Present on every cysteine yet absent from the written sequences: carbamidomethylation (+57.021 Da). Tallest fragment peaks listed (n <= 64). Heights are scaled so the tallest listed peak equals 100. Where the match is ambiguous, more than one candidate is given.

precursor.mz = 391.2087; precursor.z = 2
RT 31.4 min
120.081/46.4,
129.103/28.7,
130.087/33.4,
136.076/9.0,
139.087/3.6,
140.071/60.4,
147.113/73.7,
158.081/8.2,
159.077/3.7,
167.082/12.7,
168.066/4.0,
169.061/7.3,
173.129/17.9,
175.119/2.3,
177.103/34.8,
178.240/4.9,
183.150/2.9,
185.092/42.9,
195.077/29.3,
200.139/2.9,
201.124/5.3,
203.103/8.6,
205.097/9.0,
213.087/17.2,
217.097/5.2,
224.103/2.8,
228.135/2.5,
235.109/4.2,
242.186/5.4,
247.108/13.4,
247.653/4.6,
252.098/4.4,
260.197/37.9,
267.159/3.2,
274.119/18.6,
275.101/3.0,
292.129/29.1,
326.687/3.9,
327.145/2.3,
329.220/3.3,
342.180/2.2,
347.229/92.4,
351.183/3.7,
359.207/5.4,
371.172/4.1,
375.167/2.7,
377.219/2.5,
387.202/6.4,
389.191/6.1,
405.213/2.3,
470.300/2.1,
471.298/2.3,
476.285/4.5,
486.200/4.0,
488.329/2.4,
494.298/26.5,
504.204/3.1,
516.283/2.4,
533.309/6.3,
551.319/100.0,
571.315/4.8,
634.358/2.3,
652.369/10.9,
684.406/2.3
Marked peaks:
y5	551.319
y3	347.229
y1	147.113
imm(F)	120.081
y2	260.197
internal-GF-CO	177.103
y1-NH3	130.087
internal-GFS	292.129
y1-H2O	129.103
y4	494.298
internal-GFS-H2O	274.119
internal-SL-CO	173.129
b2-H2O	213.087
y6	652.369
internal-GF	205.097
a2	203.103
y5-H2O	533.309
y2-H2O	242.186
internal-SL	201.124
internal-FS-H2O	217.097
y4²⁺	247.653
y4-H2O	476.285
internal-FS	235.109
y6²⁺	326.687
internal-TG	159.077
y3-H2O	329.220
y5-H2O²⁺	267.159
b5-H2O	504.204
internal-GFSL	405.213
y6-H2O	634.358
Proposed sequence: ETGFSLK
Confidence: 99%
Explained intensity: 70% | Bonds covered: 6 of 6 | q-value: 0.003 | From protein: DsrC-like protein (Moth_1632, Q2RI05) | Protein's organism: Moorella thermoacetica | Neutral mass: 780.403 Da

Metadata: The sample was sourced from Moorella thermoacetica ATCC 39073. Conditions of this sample: strain: ATCC 39073. Protease: trypsin. Instrument = Orbitrap Fusion Lumos; fragmentation = HCD.